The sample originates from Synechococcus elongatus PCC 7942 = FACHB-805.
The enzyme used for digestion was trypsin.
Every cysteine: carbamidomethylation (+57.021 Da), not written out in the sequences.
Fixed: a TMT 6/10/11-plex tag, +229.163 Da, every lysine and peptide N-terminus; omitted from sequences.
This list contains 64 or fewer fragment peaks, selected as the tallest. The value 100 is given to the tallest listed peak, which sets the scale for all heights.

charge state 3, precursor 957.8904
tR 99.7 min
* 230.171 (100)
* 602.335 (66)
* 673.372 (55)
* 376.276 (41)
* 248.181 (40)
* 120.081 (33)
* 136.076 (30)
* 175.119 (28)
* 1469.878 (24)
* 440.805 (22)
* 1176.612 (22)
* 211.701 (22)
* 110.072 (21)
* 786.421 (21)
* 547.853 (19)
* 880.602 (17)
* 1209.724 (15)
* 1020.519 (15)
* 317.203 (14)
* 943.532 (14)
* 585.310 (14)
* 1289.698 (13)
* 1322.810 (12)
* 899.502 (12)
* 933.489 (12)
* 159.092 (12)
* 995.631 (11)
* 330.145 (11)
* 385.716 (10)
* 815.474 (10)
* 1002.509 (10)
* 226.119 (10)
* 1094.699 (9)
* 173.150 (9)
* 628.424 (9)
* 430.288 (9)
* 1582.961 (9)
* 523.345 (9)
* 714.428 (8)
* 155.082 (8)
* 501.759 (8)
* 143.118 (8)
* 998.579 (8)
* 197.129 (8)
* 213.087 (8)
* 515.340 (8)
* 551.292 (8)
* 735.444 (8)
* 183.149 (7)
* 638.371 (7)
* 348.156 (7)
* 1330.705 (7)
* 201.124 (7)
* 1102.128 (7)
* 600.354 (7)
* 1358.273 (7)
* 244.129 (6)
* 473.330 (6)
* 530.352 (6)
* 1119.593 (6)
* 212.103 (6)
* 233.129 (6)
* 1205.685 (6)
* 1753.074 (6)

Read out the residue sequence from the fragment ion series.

The precursor appears at m/z 957.8904 with charge 3+; its neutral mass is 2870.649 Da.

y ions, from the C-terminus, starting at water plus a proton (19.018):
y1 376.276: +357.258 = K(+229.16)
y2 523.345: +147.069 = F
y3 880.602: +357.257 = K(+229.16)
y4 995.631: +115.029 = D
y5 1094.699: +99.068 = V
y6 1209.724: +115.025 = D
y7 1322.810: +113.086 = L/I
y8 1469.878: +147.068 = F
y9 1582.961: +113.083 = L/I
y11 1753.074: +170.113 = a gap, perhaps A + V, or G + L/I
Spacing between the final y ion and MH+: 1118.58 = unidentified residues

The b series is read from the N-terminus and starts from a proton (1.007):
b1 317.203: +316.196 = S with the terminal +229.16
b2 430.288: +113.085 = L/I
b4 602.335: +172.047 = a gap, perhaps D + G
b5 673.372: +71.037 = A
b7 933.489: +260.117 = a gap, perhaps L/I + M(+15.99), or P + Y
b8 1020.519: +87.030 = S
b9 1119.593: +99.074 = V
b10 1176.612: +57.019 = G
b11 1289.698: +113.086 = L/I

That gives SL<gap 172.047>A<gap 260.117>SVGLLFLDVDKFK; these steps do not settle the rest. Each L may be isoleucine.

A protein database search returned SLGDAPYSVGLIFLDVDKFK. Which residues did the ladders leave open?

The gap of 172.047 is GD, calculated 172.048.
The gap of 260.117 is PY, calculated 260.116.
Total: 2870.640 Da calculated, 2870.649 Da from the precursor.

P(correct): 99%
Fragment annotation:
  120.08 immonium F
  136.08 immonium Y
  226.12 internal-SVG-H2O
  230.17 tag ion
  244.13 internal-SVG
  317.20 b1
  330.15 internal-PYS-H2O
  348.16 internal-PYS
  376.28 y1
  430.29 b2
  440.81 y3^2
  523.35 y2
  547.85 y5^2
  602.34 b4
  673.37 b5
  735.44 y8^2
  880.60 y3
  933.49 b7
  995.63 y4
  1002.51 b8-H2O
  1020.52 b8
  1094.70 y5
  1119.59 b9
  1176.61 b10
  1209.72 y6
  1289.70 b11
  1322.81 y7
  1469.88 y8
  1582.96 y9
  1753.07 y11